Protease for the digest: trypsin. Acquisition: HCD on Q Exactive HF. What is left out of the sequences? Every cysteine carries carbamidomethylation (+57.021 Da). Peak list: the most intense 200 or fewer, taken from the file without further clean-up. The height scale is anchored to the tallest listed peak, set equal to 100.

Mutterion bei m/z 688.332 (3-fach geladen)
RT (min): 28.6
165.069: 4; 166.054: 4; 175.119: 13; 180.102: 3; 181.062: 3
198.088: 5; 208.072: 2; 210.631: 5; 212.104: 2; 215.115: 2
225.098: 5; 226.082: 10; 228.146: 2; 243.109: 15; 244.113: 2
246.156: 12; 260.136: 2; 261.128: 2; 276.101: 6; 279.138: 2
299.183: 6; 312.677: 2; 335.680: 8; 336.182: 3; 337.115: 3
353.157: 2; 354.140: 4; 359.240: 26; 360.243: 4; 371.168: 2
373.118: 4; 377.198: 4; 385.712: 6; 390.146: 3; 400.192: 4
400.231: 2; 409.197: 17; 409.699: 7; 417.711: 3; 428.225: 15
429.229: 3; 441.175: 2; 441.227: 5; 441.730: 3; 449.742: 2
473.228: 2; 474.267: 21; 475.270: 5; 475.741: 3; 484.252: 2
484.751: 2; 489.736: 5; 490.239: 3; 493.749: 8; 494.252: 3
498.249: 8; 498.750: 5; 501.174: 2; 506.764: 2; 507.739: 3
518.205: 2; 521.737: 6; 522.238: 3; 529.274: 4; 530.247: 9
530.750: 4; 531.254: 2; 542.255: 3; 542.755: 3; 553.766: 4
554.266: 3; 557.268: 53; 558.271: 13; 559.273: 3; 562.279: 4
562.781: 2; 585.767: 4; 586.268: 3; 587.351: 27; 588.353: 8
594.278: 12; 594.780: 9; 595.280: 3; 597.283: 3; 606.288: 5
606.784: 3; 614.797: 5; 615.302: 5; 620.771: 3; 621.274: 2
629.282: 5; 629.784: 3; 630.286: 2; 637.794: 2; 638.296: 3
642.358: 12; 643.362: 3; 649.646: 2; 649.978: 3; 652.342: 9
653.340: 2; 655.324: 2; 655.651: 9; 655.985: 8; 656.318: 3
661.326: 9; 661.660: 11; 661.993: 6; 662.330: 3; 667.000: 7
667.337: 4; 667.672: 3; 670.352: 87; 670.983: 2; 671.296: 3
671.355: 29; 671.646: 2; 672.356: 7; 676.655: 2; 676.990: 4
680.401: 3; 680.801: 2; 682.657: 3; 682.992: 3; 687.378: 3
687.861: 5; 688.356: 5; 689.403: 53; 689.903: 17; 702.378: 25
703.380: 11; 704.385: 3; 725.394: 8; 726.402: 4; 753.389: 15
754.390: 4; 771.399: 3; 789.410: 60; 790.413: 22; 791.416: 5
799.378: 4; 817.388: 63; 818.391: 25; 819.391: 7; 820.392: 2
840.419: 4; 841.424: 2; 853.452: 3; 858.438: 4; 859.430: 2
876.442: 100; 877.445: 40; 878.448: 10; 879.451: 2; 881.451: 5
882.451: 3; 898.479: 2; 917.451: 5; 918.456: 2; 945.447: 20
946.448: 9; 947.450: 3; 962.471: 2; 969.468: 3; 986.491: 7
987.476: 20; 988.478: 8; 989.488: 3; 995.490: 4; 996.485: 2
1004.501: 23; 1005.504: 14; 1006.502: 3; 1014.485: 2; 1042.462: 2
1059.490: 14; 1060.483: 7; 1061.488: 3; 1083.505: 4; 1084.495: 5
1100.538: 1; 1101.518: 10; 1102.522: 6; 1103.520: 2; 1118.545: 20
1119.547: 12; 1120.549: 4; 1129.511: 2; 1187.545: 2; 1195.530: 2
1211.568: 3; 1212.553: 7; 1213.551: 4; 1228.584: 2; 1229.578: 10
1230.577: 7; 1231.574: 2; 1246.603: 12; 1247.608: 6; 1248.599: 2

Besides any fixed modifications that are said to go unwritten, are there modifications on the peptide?
Yes, record oxidation on M7.

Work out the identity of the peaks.
175.119	y1
215.115	QN-CO internal
228.146	b2
243.109	QN internal
244.113	QN internal 13C
246.156	y2
261.128	LM[Oxidation] internal
276.101	M[Oxidation]Q internal
279.138	b5++
299.183	b3
335.680	b6++
336.182	b6++ 13C
359.240	y3
360.243	y3 13C
371.168	QNQ internal
390.146	M[Oxidation]QN internal
400.192	b7-H2O++
400.231	a4
409.197	b7++
409.699	b7++ 13C
428.225	b4
429.229	b4 13C
473.228	b8++
474.267	y4
475.270	y4 13C
493.749	y9-H2O++
494.252	y9-H2O++ 13C
518.205	M[Oxidation]QNQ internal
521.737	b9-NH3++
522.238	b9-NH3++ 13C
529.274	a5
530.247	b9++
530.750	b9++ 13C
531.254	b9++ 13C2
557.268	b5
558.271	b5 13C
559.273	b5 13C2
585.767	b10-NH3++
586.268	b10-NH3++ 13C
587.351	y5
588.353	y5 13C
594.278	b10++
594.780	b10++ 13C
595.280	b10++ 13C2
614.797	y11-H2O++
615.302	y11-H2O++ 13C
629.282	b11-NH3++
629.784	b11-NH3++ 13C
630.286	b11-NH3++ 13C2
637.794	b11++
638.296	b11++ 13C
642.358	a6
643.362	a6 13C
652.342	b6-H2O
653.340	b6-H2O 13C
667.000	prec-CH4SO+++
667.337	prec-CH4SO+++ 13C
667.672	prec-CH4SO+++ 13C2
670.352	b6
671.355	b6 13C
672.356	b6 13C2
682.657	prec-NH3+++
682.992	prec-NH3+++ 13C
702.378	y6
703.380	y6 13C
704.385	y6 13C2
753.389	b7-CH4SO
754.390	b7-CH4SO 13C
771.399	y7-H2O
789.410	y7
790.413	y7 13C
791.416	y7 13C2
799.378	b7-H2O
817.388	b7
818.391	b7 13C
819.391	b7 13C2
820.392	b7 13C3
858.438	y8-H2O
876.442	y8
877.445	y8 13C
878.448	y8 13C2
879.451	y8 13C3
881.451	b8-CH4SO
882.451	b8-CH4SO 13C
917.451	a8
918.456	a8 13C
945.447	b8
946.448	b8 13C
947.450	b8 13C2
986.491	y9-H2O
987.476	y9-NH3
988.478	y9-NH3 13C
989.488	y9-NH3 13C2
995.490	b9-CH4SO
996.485	b9-CH4SO 13C
1004.501	y9
1005.504	y9 13C
1006.502	y9 13C2
1042.462	b9-NH3
1059.490	b9
1100.538	y10-H2O
1101.518	y10-NH3
1102.522	y10-NH3 13C
1103.520	y10-NH3 13C2
1118.545	y10
1119.547	y10 13C
1120.549	y10 13C2
1187.545	b10
1228.584	y11-H2O
1229.578	y11-NH3
1230.577	y11-NH3 13C
1231.574	y11-NH3 13C2
1246.603	y11
1247.608	y11 13C

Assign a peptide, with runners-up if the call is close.
RAAEELM[Oxidation]QNQSSDLDLAR (99%)

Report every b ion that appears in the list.
b2, b3, b4, b5, b6, b7, b8, b9, b10 and b11.